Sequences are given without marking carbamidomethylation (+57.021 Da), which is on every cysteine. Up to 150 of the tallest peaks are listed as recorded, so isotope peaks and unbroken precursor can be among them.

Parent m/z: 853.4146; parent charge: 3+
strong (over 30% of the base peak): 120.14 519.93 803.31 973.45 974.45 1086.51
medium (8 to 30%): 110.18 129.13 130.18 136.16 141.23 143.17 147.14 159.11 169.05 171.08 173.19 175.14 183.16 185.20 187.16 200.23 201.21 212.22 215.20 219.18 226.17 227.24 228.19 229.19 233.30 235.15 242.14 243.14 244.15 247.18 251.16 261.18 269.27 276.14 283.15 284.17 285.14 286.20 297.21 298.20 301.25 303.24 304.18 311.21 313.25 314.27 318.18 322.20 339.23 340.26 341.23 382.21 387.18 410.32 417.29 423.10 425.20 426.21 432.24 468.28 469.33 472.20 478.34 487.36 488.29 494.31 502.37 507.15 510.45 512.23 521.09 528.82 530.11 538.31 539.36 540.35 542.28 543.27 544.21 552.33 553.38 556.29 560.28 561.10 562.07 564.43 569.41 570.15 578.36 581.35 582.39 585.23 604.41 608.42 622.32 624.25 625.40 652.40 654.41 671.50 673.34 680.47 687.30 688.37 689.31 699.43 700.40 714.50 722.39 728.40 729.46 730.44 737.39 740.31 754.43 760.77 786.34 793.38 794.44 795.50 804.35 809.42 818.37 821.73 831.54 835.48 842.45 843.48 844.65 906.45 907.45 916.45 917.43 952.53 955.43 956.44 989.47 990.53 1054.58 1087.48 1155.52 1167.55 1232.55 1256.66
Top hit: IHN(+0.98)GEM(+15.99)QQTVFGILGINEQEQR (90%)
Modifications: deamidation on N3 and oxidation on M6
Theoretical neutral mass: 2557.2231 Da
Precursor mass error: -0.4 ppm
Share of listed intensity explained: 31%
Backbone bonds with an ion: 16 of 21
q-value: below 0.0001
Neutral mass: 2557.222 Da
Order not fixed by the main ion series: I1-H2, N3-G4, M6-Q8, T9-V10
Annotated peaks: 120.14 = immonium F | 175.14 = y1 | 251.16 = b2 | 286.20 = y2-NH3 | 303.24 = y2 | 423.10 = b4 | 432.24 = y3 | 519.93 = b9-H2O++ | 542.28 = y4-H2O | 543.27 = y4-NH3 | 552.33 = b5 | 560.28 = y4 | 680.47 = b12++ | 689.31 = y5 | 786.34 = y6-NH3 | 793.38 = b14++ or y14-H2O++ | 803.31 = y6 | 804.35 = y6 M+1 | 916.45 = y7 | 917.43 = y7 M+1 | 955.43 = b8 | 956.44 = y8-NH3 | 973.45 = y8 | 974.45 = y8 M+1 | 1086.51 = y9 | 1087.48 = y9 M+1 | 1155.52 = b10 | 1256.66 = y11

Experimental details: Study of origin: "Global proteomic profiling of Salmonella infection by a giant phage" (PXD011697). In terms of species, the sample is from Salmonella phage SPN3US. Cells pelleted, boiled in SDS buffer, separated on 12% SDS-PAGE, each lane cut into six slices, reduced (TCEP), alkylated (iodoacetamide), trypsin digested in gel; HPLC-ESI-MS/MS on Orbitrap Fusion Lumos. Sample details: material: cells; medium: M9CA medium with glucose. Cleaved with trypsin. Instrument = Orbitrap Fusion Lumos. Fragment masses are of low resolution, good to about 0.5 m/z.